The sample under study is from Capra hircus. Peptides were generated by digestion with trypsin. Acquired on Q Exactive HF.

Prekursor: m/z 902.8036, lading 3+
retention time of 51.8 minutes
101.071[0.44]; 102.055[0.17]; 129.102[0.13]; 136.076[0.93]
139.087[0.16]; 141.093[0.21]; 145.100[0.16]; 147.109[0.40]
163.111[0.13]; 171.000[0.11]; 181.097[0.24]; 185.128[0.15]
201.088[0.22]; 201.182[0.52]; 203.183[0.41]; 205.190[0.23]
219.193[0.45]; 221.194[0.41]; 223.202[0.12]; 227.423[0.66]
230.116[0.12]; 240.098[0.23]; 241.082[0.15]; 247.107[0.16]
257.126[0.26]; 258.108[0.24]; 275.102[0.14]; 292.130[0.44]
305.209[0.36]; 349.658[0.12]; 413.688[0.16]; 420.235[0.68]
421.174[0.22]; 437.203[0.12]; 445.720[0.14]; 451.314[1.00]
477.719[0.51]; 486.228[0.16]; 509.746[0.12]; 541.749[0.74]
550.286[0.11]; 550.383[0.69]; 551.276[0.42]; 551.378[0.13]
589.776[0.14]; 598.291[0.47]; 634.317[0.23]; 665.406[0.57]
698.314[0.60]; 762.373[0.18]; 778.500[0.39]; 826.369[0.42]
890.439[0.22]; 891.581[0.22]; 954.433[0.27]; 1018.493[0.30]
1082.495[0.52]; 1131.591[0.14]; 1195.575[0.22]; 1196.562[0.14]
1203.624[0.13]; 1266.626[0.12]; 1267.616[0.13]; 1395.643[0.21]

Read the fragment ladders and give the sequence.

For precursor m/z 902.8036 and charge 3+: neutral mass 2705.389 Da.

Reading the y ions from the C-terminus, with water plus a proton (19.018) as the start:
y1 451.314: +432.296 = K(+304.21)
y2 550.383: +99.069 = V
y3 665.406: +115.023 = D
y4 778.500: +113.094 = L/I
y5 891.581: +113.081 = L/I
Between the last y ion and the whole peptide (MH+): 1814.82 = a stretch that the mass alone does not identify

With a proton (1.007) as the starting point, the b ladder from the N-terminus reads:
b1 420.235: +419.228 = D with the terminal +304.21
b2 551.276: +131.041 = M
b3 698.314: +147.038 = M(+15.99)
b4 826.369: +128.055 = Q
b5 954.433: +128.064 = Q
b6 1082.495: +128.062 = Q
b7 1195.575: +113.080 = L/I
b8 1266.626: +71.051 = A

b 1266.626 plus y 891.581 differs from the neutral mass plus two protons by 549.20 = a stretch that the mass alone does not identify

The steps fix (itraq8)-DMM(ox)QQQLA[549.20]LLDVK(itraq8), where a mass stands for residues that they leave open. Leu and Ile weigh the same, so both are written L.

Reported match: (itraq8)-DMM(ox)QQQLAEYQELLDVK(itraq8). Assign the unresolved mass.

549.20: EYQE, 549.207 by calculation
Peptide mass: 2705.387 Da (calculated).

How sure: strong, 95%
Annotation: 101.071 immonium Q; 102.055 immonium E; 136.076 immonium Y; 305.209 whole tag; 420.235 b1+; 451.314 y1+; 550.383 y2+; 551.276 b2+; 634.317 b3-CH4SO+; 665.406 y3+; 698.314 b3+; 762.373 b4-CH4SO+; 778.500 y4+; 826.369 b4+; 891.581 y5+; 954.433 b5+; 1018.493 b6-CH4SO+; 1082.495 b6+; 1195.575 b7+; 1266.626 b8+; 1395.643 b9+